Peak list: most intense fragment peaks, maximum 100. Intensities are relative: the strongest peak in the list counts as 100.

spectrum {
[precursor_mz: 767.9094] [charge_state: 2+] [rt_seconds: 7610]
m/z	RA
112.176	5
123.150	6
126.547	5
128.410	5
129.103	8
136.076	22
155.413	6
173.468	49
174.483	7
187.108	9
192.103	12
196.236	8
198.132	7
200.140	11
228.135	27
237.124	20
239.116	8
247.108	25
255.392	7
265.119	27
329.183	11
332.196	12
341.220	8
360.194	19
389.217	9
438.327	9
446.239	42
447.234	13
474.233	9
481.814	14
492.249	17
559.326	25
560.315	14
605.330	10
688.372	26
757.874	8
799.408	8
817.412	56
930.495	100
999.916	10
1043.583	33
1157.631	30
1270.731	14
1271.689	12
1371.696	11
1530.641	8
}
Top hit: YTLNILEEIGGGQK
Estimated confidence: confident, 99%
Other candidates: none
Modified residues: none
From protein: Plastin-2 (LCP1, P13796)
Position in protein: 502-515
Precursor neutral mass: 1533.804 Da
Residues whose order the peaks leave open: Y1-T2, G12-K14
Annotation: 129.103 y1-H2O; 136.076 Imm-Y; 200.140 LN-CO internal; 228.135 LN internal; 237.124 a2; 247.108 b2-H2O; 265.119 b2; 329.183 TLN internal; 332.196 y3; 341.220 LNI internal; 360.194 b3-H2O; 389.217 y4; 446.239 y5; 492.249 b4; 559.326 y6; 605.330 b5; 688.372 y7; 799.408 y8-H2O; 817.412 y8; 930.495 y9; 1043.583 y10; 1157.631 y11; 1371.696 b13-NH3

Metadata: The sample is from Homo sapiens. Cleavage enzyme: trypsin. Tandem mass spectra were obtained on Orbitrap Fusion.